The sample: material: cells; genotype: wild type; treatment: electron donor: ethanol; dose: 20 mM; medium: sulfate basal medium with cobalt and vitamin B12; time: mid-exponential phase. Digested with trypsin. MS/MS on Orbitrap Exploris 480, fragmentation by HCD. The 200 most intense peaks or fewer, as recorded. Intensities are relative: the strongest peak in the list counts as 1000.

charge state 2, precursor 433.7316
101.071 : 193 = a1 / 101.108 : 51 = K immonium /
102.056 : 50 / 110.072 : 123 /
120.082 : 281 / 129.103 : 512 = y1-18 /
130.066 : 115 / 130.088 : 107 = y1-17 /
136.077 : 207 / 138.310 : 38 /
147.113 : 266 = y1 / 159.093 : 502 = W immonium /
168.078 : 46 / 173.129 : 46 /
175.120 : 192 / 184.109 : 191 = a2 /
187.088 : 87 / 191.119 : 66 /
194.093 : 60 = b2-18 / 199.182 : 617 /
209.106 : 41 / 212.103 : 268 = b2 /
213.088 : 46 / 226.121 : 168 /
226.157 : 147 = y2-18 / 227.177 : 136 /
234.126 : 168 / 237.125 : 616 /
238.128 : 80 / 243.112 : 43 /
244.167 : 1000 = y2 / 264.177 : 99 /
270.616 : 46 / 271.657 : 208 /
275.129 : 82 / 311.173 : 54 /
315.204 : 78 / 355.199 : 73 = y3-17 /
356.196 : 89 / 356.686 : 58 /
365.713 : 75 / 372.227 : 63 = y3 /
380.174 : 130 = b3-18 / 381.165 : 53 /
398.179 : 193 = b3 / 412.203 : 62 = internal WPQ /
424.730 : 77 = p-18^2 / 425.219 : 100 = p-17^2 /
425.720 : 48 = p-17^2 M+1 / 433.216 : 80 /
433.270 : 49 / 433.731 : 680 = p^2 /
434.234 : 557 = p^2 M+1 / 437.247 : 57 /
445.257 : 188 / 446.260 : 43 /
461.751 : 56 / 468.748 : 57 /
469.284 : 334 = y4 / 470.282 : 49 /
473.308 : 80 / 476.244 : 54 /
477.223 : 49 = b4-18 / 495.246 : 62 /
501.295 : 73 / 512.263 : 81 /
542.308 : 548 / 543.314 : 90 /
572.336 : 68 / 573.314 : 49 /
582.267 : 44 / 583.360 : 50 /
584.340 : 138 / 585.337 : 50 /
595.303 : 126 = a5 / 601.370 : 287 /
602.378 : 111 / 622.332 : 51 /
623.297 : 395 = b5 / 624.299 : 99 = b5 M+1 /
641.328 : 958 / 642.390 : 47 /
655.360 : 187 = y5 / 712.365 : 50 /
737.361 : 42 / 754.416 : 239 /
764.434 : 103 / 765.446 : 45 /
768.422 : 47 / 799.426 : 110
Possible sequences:
  QT(-h2o)WPQPK | probable, 90%
Theoretical neutral mass: 865.4446 Da | Explained intensity: 45% | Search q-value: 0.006 | Protein match: Aminotransferase (C3Y92_13280, A0A4P6HN30) | Residues: 161-167 | Order taken from the database: Q1-T2